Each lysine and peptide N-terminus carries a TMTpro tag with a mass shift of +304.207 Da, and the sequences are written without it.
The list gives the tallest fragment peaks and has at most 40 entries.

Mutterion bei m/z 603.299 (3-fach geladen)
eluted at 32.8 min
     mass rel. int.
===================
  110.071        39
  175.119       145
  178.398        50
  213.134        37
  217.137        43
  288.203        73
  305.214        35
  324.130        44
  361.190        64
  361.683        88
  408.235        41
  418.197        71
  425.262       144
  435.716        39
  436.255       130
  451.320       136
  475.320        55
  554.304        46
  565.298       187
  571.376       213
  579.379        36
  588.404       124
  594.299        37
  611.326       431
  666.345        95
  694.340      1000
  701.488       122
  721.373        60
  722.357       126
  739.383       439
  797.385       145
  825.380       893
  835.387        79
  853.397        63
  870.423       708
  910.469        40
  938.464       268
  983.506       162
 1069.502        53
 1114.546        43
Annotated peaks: 175.119: y1 +R; 288.203: y2 +L; 425.262: y3 +H; 213.134: y3^2; 554.304: y4 +E; 611.326: y5 +G; 739.383: y6 +Q; 870.423: y7 +M; 435.716: y7^2; 983.506: y8 +I; 1114.546: y9 +M; 436.255: b1 +M; 565.298: b2 +E; 694.340: b3 +E; 825.380: b4 +M; 938.464: b5 +I; 1069.502: b6 +M; 408.235: y3-NH3; 594.299: y5-NH3; 721.373: y6-H2O; 722.357: y6-NH3; 361.190: y6-H2O^2; 361.683: y6-NH3^2; 853.397: y7-NH3; 666.345: a3; 797.385: a4; 910.469: a5; 324.130: int(GEH); 110.071: imm(H); 305.214: tag ion
Candidate sequences:
1. MEEMIMQGEHLR | very strong
PTMs: only the fixed ones
Calculated mass: 1806.8751 Da
Bonds covered: 11 of 11
Order taken from the database: none

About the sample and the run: The sample analysed here came from Saccharomyces cerevisiae. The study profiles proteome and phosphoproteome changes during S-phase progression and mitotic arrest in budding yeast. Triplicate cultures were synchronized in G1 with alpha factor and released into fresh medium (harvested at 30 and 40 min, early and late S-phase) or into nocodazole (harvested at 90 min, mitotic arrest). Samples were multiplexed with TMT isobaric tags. Cells harvested by centrifugation, rinsed with 20% TCA, digested, TMT-labelled and multiplexed; proteome and phosphopeptide-enriched fractions analysed on Orbitrap Fusion Lumos and Orbitrap Eclipse. Conditions of this sample: strain: W303; material: cells; genotype: wild type; medium: YEPD (yeast extract, peptone, glucose); method: TMT isobaric labelling. Protease: trypsin. MS2 fragmentation method: HCD.